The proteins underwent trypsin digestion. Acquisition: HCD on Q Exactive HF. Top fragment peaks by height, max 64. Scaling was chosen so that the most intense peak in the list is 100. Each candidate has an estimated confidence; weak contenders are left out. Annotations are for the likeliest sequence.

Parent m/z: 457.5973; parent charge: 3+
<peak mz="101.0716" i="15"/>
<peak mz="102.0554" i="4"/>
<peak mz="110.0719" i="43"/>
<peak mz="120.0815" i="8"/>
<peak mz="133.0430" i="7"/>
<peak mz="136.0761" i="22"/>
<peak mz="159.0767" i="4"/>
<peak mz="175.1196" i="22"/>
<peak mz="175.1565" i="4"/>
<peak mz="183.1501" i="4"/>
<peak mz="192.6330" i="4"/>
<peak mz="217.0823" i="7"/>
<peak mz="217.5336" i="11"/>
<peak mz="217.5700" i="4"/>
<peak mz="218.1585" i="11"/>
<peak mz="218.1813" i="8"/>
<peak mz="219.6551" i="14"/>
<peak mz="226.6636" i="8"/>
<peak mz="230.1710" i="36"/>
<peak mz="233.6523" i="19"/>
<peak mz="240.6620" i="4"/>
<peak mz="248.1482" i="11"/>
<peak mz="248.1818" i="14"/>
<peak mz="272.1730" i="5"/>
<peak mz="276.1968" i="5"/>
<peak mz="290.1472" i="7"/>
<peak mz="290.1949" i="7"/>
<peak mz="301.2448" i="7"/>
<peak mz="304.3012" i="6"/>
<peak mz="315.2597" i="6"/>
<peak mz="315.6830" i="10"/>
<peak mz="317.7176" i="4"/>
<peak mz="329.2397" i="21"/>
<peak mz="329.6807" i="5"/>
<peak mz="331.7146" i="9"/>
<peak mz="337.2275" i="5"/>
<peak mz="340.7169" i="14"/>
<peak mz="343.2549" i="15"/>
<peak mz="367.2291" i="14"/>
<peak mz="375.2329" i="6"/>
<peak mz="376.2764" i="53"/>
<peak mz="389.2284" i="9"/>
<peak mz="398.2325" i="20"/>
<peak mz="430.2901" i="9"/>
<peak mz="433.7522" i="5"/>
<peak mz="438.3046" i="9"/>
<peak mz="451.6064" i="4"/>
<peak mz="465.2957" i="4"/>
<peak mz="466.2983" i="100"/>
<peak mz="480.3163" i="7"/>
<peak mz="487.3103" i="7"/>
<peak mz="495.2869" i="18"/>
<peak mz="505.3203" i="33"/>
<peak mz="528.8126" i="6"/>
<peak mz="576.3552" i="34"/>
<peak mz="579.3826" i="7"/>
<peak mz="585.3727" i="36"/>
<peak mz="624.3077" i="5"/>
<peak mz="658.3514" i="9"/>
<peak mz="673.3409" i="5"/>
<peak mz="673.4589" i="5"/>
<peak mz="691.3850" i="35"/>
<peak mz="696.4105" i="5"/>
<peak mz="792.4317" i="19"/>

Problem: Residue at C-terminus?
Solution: It is arginine (R).

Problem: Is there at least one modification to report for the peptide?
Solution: Yes, specifically a TMT 6/10/11-plex tag on the N-terminus.

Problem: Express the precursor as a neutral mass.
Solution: Result 1369.770 Da; calc: (m/z − 1.00728) × 3.

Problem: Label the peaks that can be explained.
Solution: 110.0719 (H immonium); 585.3727 (y5+); 230.1710 (cleaved tag); 136.0761 (Y immonium); 175.1196 (y1+); 495.2869 (b2+); 101.0716 (Q immonium); 367.2291 (b1+); 248.1482 (b2++); 658.3514 (b3+); 375.2329 (y3+); 696.4105 (y6-NH3+); 329.6807 (b3++)

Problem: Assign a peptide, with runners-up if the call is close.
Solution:
  (+229.16)-HQYQPLSLR (fairly high, 90%)
Probable co-eluting peptide: (+229.16)-VHLTDAEK(+229.16), 3+, precursor 457.61. Ions: 376.2764 (y1+); 466.2983 (b2+); 505.3203 (y2+); 576.3552 (y3+); 579.3826 (b3+); 691.3850 (y4+); 792.4317 (y5+)